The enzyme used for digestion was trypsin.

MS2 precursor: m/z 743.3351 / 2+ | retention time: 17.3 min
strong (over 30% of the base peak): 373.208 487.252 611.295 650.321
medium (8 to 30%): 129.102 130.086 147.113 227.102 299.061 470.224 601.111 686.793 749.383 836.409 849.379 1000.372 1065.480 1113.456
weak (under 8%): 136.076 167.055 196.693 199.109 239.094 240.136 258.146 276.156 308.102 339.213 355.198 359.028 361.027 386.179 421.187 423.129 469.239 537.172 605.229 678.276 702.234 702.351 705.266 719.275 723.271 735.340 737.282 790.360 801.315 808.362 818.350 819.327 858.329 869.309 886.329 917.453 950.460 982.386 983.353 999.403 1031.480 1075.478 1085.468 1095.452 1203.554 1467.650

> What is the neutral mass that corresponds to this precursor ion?
Neutral mass = 2 × (m/z − 1.00728) = 1484.656 Da.

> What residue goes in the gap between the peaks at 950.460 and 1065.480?
Peak-to-peak difference 115.020; matches aspartate (D), residue mass 115.027.

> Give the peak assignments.
147.113 -> y1; 276.156 -> y2; 373.208 -> y3; 487.252 -> y4; 650.321 -> y5; 749.383 -> y6; 836.409 -> y7; 950.460 -> y8; 1065.480 -> y9; 611.295 -> y10^2; 686.793 -> y11^2; 421.187 -> b3; 737.282 -> b6; 999.403 -> b8; 1113.456 -> b9; 129.102 -> y1-18; 130.086 -> y1-17; 258.146 -> y2-18; 355.198 -> y3-18; 469.239 -> y4-18; 470.224 -> y4-17; 1203.554 -> y10-18; 678.276 -> y11-17^2; 719.275 -> b6-18; 818.350 -> b7-18; 819.327 -> b7-17; 982.386 -> b8-17; 1095.452 -> b9-18; 1085.468 -> a9; 199.109 -> internal PE-28; 227.102 -> internal PE; 308.102 -> internal C(+47.98)R; 386.179 -> internal RDN; 423.129 -> internal C(+47.98)RD; 537.172 -> internal C(+47.98)RDN; 136.076 -> immonium Y

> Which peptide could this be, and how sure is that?
IC(+47.98)RDNSVYNPEK
P(correct): 90%

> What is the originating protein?
Clathrin heavy chain (SMACR_05963, A0A8S8ZQY1), residues 754 to 765.

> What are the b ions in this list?
b3, b6, b8 and b9.

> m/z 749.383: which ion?
That peak, m/z 749.383, is y6: the last 6 residues (VYNPEK), charge 1+.